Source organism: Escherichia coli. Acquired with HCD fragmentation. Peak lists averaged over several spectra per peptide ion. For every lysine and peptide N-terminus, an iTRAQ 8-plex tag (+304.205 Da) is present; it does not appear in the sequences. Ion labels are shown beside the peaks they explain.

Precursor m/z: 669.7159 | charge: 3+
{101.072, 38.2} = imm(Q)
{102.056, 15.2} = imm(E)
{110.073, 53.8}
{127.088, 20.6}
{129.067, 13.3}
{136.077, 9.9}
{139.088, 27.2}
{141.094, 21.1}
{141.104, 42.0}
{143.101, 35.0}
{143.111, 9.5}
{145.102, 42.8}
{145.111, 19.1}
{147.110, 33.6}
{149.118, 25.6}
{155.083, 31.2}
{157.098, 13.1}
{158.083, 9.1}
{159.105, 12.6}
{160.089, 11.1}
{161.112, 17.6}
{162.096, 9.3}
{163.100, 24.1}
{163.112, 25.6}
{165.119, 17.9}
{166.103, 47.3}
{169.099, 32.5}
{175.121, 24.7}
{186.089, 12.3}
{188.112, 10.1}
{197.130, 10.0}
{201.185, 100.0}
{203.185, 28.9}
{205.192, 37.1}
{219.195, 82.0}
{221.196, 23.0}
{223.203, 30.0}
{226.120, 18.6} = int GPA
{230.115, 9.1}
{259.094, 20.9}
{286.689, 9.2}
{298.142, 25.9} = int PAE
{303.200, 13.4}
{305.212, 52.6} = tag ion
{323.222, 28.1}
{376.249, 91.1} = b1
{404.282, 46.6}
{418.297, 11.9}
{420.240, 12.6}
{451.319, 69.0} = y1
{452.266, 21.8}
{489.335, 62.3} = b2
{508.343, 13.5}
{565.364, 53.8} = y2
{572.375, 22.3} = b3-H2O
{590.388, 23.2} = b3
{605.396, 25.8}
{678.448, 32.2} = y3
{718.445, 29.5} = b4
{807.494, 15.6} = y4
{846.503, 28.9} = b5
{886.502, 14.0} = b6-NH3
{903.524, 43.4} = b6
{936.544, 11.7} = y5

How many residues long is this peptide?
13 residues.

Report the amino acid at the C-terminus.
K (lysine).

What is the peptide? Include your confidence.
ALTQQGPAEELNK, probability 99%

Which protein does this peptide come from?
Malonyl CoA-acyl carrier protein transacylase (fabD, P0AAI9), residues 46 to 58.

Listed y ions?
y1, y2, y3, y4 and y5.